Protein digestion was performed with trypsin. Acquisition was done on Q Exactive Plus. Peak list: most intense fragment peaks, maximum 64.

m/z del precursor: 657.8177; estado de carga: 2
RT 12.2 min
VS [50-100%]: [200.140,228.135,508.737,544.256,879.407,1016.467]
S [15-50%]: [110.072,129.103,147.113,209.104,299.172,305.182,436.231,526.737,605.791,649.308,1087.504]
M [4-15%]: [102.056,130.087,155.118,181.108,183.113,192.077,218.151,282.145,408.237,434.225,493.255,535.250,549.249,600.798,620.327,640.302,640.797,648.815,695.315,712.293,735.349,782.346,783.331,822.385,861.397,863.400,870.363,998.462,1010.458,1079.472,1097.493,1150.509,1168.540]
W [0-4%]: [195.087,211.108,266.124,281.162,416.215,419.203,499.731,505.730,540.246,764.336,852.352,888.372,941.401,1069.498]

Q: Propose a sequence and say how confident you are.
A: NIAHGSDSVESAK (prob. 99%)

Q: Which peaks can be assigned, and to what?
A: 508.737 (y10^2), 879.407 (y9), 200.140 (a2), 544.256 (y11^2), 228.135 (b2), 1016.467 (y10), 110.072 (imm. H), 1087.504 (y11), 649.308 (precursor-NH3^2), 305.182 (y3), 147.113 (y1), 299.172 (b3), 436.231 (b4), 209.104 (AH internal), 129.103 (y1-H2O), 218.151 (y2), 1010.458 (b10), 620.327 (y6), 648.815 (precursor-H2O^2), 434.225 (y4), 822.385 (y8), 549.249 (b11^2), 408.237 (a4), 130.087 (y1-NH3), 600.798 (y12^2), 181.108 (AH-CO internal), 863.400 (b9-H2O), 535.250 (y11-H2O^2), 493.255 (b5), 695.315 (b7), 998.462 (y10-H2O), 1079.472 (b11-H2O), 782.346 (b8), 1097.493 (b11), 861.397 (y9-H2O), 735.349 (y7), 282.145 (b3-NH3), 102.056 (imm. E), 1150.509 (b12-H2O), 419.203 (b4-NH3), 499.731 (y10-H2O^2), 540.246 (b11-H2O^2), 211.108 (b2-NH3), 764.336 (b8-H2O), 416.215 (y4-H2O), 266.124 (AHG internal), 195.087 (HG internal), 505.730 (b10^2), 1069.498 (y11-H2O), 281.162 (b3-H2O)